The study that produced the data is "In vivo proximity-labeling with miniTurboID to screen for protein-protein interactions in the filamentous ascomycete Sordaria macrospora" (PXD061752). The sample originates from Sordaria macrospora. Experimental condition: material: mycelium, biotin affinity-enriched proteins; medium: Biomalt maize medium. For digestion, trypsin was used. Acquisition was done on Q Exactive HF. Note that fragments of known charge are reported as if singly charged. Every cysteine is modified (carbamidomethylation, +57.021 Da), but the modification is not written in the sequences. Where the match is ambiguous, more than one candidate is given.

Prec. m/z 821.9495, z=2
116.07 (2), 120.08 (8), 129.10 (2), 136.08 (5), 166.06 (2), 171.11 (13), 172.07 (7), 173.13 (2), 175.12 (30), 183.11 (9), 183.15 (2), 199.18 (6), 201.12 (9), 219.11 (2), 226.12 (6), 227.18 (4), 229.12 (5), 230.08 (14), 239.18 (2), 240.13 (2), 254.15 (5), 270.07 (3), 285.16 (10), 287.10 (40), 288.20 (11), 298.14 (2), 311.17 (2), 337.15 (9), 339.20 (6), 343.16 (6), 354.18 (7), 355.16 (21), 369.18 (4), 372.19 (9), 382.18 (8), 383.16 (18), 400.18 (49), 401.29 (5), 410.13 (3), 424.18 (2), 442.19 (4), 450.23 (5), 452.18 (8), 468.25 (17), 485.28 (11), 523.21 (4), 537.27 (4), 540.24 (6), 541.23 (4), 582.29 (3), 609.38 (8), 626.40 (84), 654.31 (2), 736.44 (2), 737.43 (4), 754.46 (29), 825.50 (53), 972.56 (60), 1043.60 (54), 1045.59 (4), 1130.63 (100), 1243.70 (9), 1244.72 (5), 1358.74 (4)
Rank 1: IGNDLSAFAQPQLLR
P(correct): 99%
Next best: none
Monoisotopic mass: 1641.8839 Da | Precursor error: +0.4 ppm | Explained intensity: 82% | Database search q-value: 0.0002 | Source protein: Metal resistance protein YCF1 (SMACR_01966, A0A8S8ZFP1) | Organism: Sordaria macrospora | Neutral mass: 1641.884 Da | Order not fixed by the main ion series: I1-G2, P11-Q12
Peak labels:
116.07 2 ?
120.08 8 immonium F
129.10 2 ?
136.08 5 ?
166.06 2 ?
171.11 13 b2
172.07 7 internal GN
173.13 2 internal LS-CO
175.12 30 y1
183.11 9 internal LS-H2O
183.15 2 ?
199.18 6 internal LL-CO
201.12 9 internal LS
219.11 2 internal AF
226.12 6 internal QP
227.18 4 internal LL
229.12 5 internal DL
230.08 14 internal ND
239.18 2 ?
240.13 2 ?
254.15 5 ?
270.07 3 ?
285.16 10 b3
287.10 40 internal GND
288.20 11 y2
298.14 2 ?
311.17 2 ?
337.15 9 ?
339.20 6 internal PQL
343.16 6 internal NDL
354.18 7 internal QPQ
355.16 21 ?
369.18 4 ?
372.19 9 a4
382.18 8 b4-H2O
383.16 18 b4-NH3
400.18 49 b4
401.29 5 y3
410.13 3 ?
424.18 2 ?
442.19 4 ?
450.23 5 ?
452.18 8 ?
468.25 17 ?
485.28 11 ?
523.21 4 ?
537.27 4 ?
540.24 6 ?
541.23 4 ?
582.29 3 b6-H2O
609.38 8 y5-NH3
626.40 84 y5
654.31 2 b7-NH3
736.44 2 ?
737.43 4 y6-NH3
754.46 29 y6
825.50 53 y7
972.56 60 y8
1043.60 54 y9
1045.59 4 ?
1130.63 100 y10
1243.70 9 ?
1244.72 5 ?
1358.74 4 y12